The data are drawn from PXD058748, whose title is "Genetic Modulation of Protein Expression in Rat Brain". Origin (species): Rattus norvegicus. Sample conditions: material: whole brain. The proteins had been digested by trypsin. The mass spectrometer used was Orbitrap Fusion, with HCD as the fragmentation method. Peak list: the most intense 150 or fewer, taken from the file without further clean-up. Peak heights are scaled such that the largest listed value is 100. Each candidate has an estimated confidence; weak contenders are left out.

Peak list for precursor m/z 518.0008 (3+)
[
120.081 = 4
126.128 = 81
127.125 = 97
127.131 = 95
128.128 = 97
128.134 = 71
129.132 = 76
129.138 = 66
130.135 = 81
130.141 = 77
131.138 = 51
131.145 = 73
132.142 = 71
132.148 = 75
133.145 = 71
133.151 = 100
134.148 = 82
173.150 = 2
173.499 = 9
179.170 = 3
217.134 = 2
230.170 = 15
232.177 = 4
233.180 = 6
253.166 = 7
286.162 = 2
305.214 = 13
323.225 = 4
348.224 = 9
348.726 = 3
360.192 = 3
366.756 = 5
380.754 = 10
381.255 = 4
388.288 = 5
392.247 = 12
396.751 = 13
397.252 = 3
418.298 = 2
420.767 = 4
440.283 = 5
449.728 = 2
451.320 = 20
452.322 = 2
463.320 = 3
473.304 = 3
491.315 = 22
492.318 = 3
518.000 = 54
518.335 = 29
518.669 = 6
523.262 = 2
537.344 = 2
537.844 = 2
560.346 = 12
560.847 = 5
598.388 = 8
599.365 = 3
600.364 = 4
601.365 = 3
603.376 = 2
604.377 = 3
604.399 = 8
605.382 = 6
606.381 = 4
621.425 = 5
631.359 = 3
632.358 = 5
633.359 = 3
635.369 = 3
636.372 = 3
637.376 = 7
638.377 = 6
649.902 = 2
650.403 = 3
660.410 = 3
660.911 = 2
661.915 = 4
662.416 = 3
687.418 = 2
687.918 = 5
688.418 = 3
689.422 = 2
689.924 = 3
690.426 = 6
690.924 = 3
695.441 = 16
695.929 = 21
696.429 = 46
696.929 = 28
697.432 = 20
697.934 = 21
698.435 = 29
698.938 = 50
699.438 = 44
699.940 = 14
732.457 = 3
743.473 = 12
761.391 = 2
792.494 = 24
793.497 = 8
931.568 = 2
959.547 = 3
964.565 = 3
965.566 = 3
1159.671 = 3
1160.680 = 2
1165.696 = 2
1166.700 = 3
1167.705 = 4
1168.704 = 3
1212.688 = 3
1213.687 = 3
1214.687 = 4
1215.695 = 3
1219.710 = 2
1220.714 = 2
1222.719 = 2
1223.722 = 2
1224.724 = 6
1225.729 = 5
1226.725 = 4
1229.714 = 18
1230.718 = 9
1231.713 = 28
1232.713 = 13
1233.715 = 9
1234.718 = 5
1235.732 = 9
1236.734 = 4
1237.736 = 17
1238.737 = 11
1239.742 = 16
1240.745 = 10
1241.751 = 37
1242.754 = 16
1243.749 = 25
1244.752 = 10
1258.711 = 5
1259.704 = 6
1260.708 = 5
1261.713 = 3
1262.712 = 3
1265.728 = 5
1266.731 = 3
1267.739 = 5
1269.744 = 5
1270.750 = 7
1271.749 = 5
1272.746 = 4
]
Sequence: (+304.21)-SVIRPPFK(+304.21) - 99%
Modifications: a TMTpro tag on the N-terminus and a TMTpro tag on K8
Share of listed intensity explained: 65%
Cleavages seen: 7 of 7
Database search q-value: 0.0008
Precursor neutral mass: 1550.981 Da
Peak assignments: 451.320 (y1+) | 598.388 (y2+) | 695.441 (y3+) | 348.224 (y3++) | 792.494 (y4+) | 396.751 (y4++) | 392.247 (b1+) | 491.315 (b2+) | 604.399 (b3+) | 380.754 (b4++) | 931.568 (y5-NH3+) | 473.304 (b2-H2O+) | 743.473 (b4-NH3+) | 420.767 (b5-NH3++) | 463.320 (a2+) | 518.000 (p+++) | 120.081 (F immonium) | 305.214 (cleaved tag) | 126.128 (tag reporter) | 127.125 (tag reporter) | 127.131 (tag reporter) | 128.128 (tag reporter) | 128.134 (tag reporter) | 129.132 (tag reporter) | 129.138 (tag reporter) | 130.135 (tag reporter) | 130.141 (tag reporter) | 131.138 (tag reporter) | 131.145 (tag reporter) | 132.142 (tag reporter) | 132.148 (tag reporter) | 133.145 (tag reporter) | 133.151 (tag reporter) | 134.148 (tag reporter) | 348.726 (y3++ iso1) | 381.255 (b4++ iso1) | 397.252 (y4++ iso1) | 452.322 (y1+ iso1) | 492.318 (b2+ iso1) | 518.335 (p+++ iso1) | 518.669 (p+++ iso2) | 793.497 (y4+ iso1)